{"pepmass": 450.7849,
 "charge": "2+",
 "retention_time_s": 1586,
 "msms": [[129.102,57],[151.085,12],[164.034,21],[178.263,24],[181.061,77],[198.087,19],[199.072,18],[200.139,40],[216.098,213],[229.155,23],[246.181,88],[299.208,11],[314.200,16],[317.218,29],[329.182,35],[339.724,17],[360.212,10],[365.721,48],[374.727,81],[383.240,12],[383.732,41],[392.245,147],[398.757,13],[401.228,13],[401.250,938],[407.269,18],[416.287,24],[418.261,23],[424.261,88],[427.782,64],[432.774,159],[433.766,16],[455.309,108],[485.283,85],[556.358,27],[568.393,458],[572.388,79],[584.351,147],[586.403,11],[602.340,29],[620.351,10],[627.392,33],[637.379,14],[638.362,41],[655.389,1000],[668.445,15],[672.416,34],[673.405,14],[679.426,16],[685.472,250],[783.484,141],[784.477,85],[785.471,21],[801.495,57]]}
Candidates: {"SQLRVAKV": 0.99}
Molecular formula: C39H73N13O11; Precursor error: -0.0 ppm; Share of listed intensity explained: 53%; Protein's organism: Homo sapiens; Neutral mass: 899.555 Da
Peak identities: 246.181 y2+; 317.218 y3+; 416.287 y4+; 572.388 y5+; 685.472 y6+; 407.269 y7++; 216.098 b2+; 329.182 b3+; 485.283 b4+; 584.351 b5+; 655.389 b6+; 783.484 b7+; 392.245 b7++; 229.155 y2-NH3+; 299.208 y3-H2O+; 668.445 y6-NH3+; 398.757 y7-NH3++; 198.087 b2-H2O+; 199.072 b2-NH3+; 637.379 b6-H2O+; 638.362 b6-NH3+; 383.240 b7-H2O++; 383.732 b7-NH3++; 556.358 a5+; 627.392 a6+; 200.139 int AK; 455.309 int RVAK

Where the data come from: The sample derives from Homo sapiens. Recorded for this sample: material: brain tumor tissue; clinical group: medulloblastoma; extract: HLA class I immunoprecipitation (W6/32). The workflow contained no protease digestion step. Data were collected with CID fragmentation on Orbitrap Fusion Lumos.